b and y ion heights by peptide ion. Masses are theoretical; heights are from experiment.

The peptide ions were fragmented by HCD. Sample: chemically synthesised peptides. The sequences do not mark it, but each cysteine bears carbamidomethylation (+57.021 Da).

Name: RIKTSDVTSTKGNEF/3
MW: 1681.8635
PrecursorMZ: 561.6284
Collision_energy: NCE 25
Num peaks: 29
166.09 58 y1
250.17 2 b4(2+)
270.19 7 b2
293.69 6 b5(2+)
295.13 4 y2
351.20 57 b6(2+)
391.69 1 y7(2+)
398.29 5 b3
400.73 82 b7(2+)
451.26 45 b8(2+)
466.19 2 y4
491.75 2 y9(2+)
494.77 11 b9(2+)
499.34 5 b4
545.30 7 b10(2+)
586.37 7 b5
594.29 11 y5
609.35 13 b11(2+)
637.86 7 b12(2+)
694.88 30 b13(2+)
695.34 27 y6
701.39 18 b6
759.40 100 b14(2+)
782.37 66 y7
800.46 17 b7
883.42 76 y8
901.51 3 b8
982.48 13 y9
1097.51 3 y10

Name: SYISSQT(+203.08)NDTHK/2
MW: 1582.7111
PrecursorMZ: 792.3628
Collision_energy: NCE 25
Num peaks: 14
147.11 6 y1
251.10 100 b2
284.17 6 y2
364.19 47 b3
385.22 20 y3
451.22 24 b4
500.25 6 y4
610.77 5 y9(2+)
614.29 15 y5
667.32 13 y10(2+)
1046.47 6 y7
1133.51 20 y8
1220.54 43 y9
1333.62 5 y10

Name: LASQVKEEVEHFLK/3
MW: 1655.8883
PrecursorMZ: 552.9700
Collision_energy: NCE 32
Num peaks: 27
147.11 13 y1
185.13 31 b2
260.20 11 y2
272.16 2 b3
272.67 2 y4(2+)
337.19 1 y5(2+)
386.72 2 y6(2+)
400.22 2 b4
407.27 10 y3
499.29 2 b5
515.76 1 y8(2+)
544.32 13 y4
579.81 14 y9(2+)
625.82 5 b11(2+)
629.35 20 y10(2+)
673.37 14 y5
693.37 5 y11(2+)
699.36 8 b12(2+)
736.89 100 y12(2+)
756.43 3 b7
772.41 82 y13(2+)
885.47 3 b8
901.48 8 y7
1030.52 22 y8
1113.58 2 b10
1158.62 15 y9
1257.68 5 y10

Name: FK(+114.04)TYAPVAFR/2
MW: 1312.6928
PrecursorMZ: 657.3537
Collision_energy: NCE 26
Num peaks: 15
175.12 3 y1
322.19 3 y2
390.21 35 b2
393.22 4 y3
491.26 18 b3
583.82 16 y9(2+)
589.35 34 y5
654.32 5 b4
660.38 20 y6
725.36 12 b5
823.45 33 y7
921.48 2 b7
924.49 100 y8
992.52 2 b8
1139.59 1 b9

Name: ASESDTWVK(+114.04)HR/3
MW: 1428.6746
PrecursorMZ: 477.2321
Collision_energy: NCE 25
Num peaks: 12
159.08 21 b2
175.12 6 y1
312.18 5 y2
420.24 4 y5(2+)
470.76 12 y6(2+)
528.27 11 y7(2+)
554.32 15 y3
571.79 67 y8(2+)
636.31 100 y9(2+)
653.38 11 y4
679.83 94 y10(2+)
839.46 6 y5

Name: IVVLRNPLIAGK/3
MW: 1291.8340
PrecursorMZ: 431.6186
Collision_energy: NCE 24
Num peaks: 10
204.13 2 y2
213.16 11 b2
275.17 4 y3
299.70 1 y6(2+)
388.26 4 y4
434.77 1 y8(2+)
491.31 9 y9(2+)
540.85 100 y10(2+)
590.38 33 y11(2+)
695.46 2 b6

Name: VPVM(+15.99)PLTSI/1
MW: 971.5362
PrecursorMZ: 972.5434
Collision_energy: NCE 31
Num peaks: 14
132.10 2 y1
197.13 21 b2
219.13 5 y2
296.20 26 b3
320.18 14 y3
433.27 3 y4
443.23 100 b4
530.32 100 y5
540.29 9 b5
653.37 24 b6
677.35 17 y6
754.42 8 b7
841.45 3 b8
873.48 10 y8

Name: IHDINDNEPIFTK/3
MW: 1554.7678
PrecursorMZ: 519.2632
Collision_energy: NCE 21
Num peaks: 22
147.11 5 y1
248.16 8 y2
251.15 4 b2
297.16 4 b5(2+)
303.19 45 y5(2+)
354.67 8 b6(2+)
366.18 3 b3
395.23 16 y3
411.69 14 b7(2+)
424.73 2 y7(2+)
476.21 33 b8(2+)
479.26 7 b4
482.24 1 y8(2+)
508.31 11 y4
524.74 3 b9(2+)
593.30 10 b5
605.37 100 y5
708.33 13 b6
734.41 8 y6
822.37 15 b7
848.45 2 y7
951.42 9 b8

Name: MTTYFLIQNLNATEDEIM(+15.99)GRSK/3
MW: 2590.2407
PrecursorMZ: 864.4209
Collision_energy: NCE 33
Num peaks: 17
147.11 65 y1
233.10 84 b2
334.14 29 b3
447.27 65 y4
594.30 52 y5
683.82 39 y12(2+)
797.38 39 y14(2+)
836.43 68 y7
861.41 65 y15(2+)
917.95 84 y16(2+)
951.46 65 y8
974.49 55 y17(2+)
1048.03 32 y18(2+)
1181.55 100 y10
1252.58 55 y11
1366.63 52 y12
1593.75 32 y14

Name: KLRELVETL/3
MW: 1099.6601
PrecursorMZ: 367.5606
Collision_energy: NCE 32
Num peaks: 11
132.10 100 y1
233.15 15 y2
264.17 5 b4(2+)
320.71 32 b5(2+)
370.24 37 b6(2+)
434.77 17 b7(2+)
461.26 5 y4
527.33 20 b4
640.41 51 b5
739.48 34 b6
868.53 38 b7

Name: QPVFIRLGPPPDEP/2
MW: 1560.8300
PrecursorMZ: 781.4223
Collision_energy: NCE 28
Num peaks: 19
116.07 51 y1
226.12 100 b2
245.11 4 y2
325.19 9 b3
457.19 14 y4
554.25 35 y5
619.33 4 y11(2+)
659.37 5 b12(2+)
668.87 30 y12(2+)
708.32 5 y7
723.89 16 b13(2+)
741.44 5 b6
911.55 5 b8
977.51 21 y9
1008.60 4 b9
1090.59 9 y10
1237.66 9 y11
1336.73 84 y12
1446.77 2 b13

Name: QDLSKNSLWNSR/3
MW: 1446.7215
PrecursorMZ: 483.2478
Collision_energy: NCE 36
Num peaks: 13
175.12 16 y1
244.09 3 b2
262.15 10 y2
357.18 2 b3
376.19 44 y3
502.77 3 y8(2+)
546.28 4 y9(2+)
562.27 100 y4
675.36 14 y5
762.39 19 y6
876.43 18 y7
1004.53 2 y8
1091.56 1 y9